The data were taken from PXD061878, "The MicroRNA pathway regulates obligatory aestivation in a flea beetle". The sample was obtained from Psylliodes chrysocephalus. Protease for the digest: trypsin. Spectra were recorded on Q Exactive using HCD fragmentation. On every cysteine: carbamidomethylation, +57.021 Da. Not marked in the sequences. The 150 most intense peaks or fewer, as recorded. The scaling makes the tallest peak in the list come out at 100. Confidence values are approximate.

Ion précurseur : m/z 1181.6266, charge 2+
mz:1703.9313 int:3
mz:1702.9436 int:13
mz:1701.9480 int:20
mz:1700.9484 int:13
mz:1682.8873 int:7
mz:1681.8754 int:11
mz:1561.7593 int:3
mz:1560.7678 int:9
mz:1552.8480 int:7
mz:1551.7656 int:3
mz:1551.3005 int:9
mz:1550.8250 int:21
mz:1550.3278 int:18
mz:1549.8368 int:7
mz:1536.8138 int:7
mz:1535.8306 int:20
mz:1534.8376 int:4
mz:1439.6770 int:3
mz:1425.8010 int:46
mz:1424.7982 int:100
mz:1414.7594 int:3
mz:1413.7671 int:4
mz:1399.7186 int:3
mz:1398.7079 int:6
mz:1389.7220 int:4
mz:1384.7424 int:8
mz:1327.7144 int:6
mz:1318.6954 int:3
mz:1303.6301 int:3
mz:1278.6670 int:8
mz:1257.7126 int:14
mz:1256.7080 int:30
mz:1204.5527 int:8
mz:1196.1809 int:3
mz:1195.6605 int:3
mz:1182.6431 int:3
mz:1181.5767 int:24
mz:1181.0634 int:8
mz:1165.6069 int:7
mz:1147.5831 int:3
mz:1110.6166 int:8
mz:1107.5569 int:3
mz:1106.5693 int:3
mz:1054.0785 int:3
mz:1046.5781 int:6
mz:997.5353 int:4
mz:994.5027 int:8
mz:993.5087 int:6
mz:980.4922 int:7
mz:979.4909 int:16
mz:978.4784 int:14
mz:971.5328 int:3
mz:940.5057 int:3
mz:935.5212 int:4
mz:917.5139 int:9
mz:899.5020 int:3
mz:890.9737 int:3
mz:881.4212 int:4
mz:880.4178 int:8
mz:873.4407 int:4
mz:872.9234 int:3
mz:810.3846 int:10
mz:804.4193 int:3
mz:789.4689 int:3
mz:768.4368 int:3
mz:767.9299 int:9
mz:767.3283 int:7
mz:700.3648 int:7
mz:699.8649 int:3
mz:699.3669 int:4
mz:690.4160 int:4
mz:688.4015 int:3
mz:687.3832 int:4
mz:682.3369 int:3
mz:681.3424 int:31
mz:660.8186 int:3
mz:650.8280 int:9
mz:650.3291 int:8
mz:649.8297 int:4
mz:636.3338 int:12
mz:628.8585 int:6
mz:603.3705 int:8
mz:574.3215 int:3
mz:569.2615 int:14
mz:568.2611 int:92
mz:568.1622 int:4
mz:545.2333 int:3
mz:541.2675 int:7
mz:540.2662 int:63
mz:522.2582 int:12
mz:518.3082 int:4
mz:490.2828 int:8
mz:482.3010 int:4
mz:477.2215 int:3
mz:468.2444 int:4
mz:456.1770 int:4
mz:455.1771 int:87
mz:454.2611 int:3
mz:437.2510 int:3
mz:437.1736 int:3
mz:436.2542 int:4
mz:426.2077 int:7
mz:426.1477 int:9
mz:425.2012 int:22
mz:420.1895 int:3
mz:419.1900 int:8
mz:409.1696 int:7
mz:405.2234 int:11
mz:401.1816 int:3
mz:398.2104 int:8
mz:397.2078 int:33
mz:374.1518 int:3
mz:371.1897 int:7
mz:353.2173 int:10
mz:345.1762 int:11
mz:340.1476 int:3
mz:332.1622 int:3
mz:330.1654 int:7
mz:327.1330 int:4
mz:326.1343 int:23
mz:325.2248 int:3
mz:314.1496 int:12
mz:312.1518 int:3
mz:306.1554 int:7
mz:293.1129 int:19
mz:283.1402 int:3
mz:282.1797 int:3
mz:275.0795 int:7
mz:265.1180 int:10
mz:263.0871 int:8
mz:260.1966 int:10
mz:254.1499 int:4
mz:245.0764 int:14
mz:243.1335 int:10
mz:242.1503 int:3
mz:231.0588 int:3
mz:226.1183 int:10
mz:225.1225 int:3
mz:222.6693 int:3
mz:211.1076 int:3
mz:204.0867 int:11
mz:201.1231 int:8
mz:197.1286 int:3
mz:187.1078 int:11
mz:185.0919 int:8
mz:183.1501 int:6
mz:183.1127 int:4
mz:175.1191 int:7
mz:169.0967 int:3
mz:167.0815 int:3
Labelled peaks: 197.1286 [a2], 225.1225 [b2], 260.1966 [y2], 282.1797 [int APL], 312.1518 [a3], 340.1476 [b3], 371.1897 [int LEQ], 455.1771 [b4], 456.1770 [b4 13C], 468.2444 [int LEQP], 490.2828 [y4], 540.2662 [a5], 541.2675 [a5 13C], 568.2611 [b5], 569.2615 [b5 13C], 603.3705 [y5], 628.8585 [y11++], 636.3338 [int PAPLEQ], 681.3424 [b6], 767.9299 [y14-H2O++], 768.4368 [y14-H2O++ 13C], 789.4689 [y7], 810.3846 [b7], 1046.5781 [y9], 1256.7080 [y11], 1257.7126 [y11 13C], 1424.7982 [y13], 1425.8010 [y13 13C], 1534.8376 [y14-H2O], 1535.8306 [y14-NH3], 1552.8480 [y14], 1681.8754 [y15], 1682.8873 [y15 13C]
Rank 1: [Gln->pyro-Glu]-QIDDILEQPAPLEQSVLTEIK
Chance of being right: 0.99
Calculated monoisotopic mass: 2361.2315 Da
Mass error: +3.0 ppm
Intensity explained: 44%
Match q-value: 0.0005
Protein's organism: Psylliodes chrysocephalus
Observed mass: 2361.239 Da